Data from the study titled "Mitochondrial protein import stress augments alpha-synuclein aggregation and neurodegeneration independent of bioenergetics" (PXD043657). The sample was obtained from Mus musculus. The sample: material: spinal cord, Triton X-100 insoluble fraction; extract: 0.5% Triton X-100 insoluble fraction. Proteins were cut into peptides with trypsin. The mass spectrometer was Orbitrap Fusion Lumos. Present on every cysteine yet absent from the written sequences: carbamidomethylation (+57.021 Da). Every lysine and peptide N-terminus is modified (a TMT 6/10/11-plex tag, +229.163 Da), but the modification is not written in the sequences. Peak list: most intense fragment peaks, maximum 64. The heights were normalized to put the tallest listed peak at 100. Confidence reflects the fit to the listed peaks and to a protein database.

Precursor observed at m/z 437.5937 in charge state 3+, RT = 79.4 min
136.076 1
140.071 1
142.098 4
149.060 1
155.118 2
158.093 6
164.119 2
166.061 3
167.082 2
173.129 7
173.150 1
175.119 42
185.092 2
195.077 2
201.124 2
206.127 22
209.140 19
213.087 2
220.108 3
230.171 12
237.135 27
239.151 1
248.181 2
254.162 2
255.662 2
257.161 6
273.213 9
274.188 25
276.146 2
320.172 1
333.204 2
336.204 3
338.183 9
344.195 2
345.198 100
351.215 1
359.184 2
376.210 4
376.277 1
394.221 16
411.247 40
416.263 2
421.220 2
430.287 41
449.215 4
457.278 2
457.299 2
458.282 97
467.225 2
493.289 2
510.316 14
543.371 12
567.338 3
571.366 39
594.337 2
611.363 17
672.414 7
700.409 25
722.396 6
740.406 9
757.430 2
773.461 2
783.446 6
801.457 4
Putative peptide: DLLETVHVR, probability 99%
Mods: only the fixed ones
Chemical formula: C55[13C]4H100N15[15N]O17
Precursor error: +2.7 ppm
Intensity explained: 89%
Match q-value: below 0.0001
Protein match: Utrophin (Utrn, E9Q6R7)
Protein's organism: Mus musculus
Measured neutral mass: 1309.759 Da
Labelled peaks:
- 158.093: y_1-NH3
- 173.129: internal-TV-CO
- 175.119: y_1
- 201.124: internal-TV
- 206.127: y_3²⁺
- 209.140: internal-VH-CO
- 230.171: cleaved tag
- 237.135: internal-VH
- 255.662: y_4²⁺
- 257.161: y_2-NH3
- 274.188: y_2
- 320.172: internal-TVH-H2O
- 336.204: internal-VHV
- 338.183: internal-TVH
- 345.198: b_1
- 394.221: y_3-NH3
- 411.247: y_3
- 430.287: a_2
- 458.282: b_2
- 467.225: internal-ETVH
- 493.289: y_4-NH3
- 510.316: y_4
- 543.371: a_3
- 571.366: b_3
- 594.337: y_5-NH3
- 611.363: y_5
- 672.414: a_4
- 700.409: b_4
- 722.396: y_6-H2O
- 740.406: y_6
- 773.461: a_5
- 783.446: b_5-H2O
- 801.457: b_5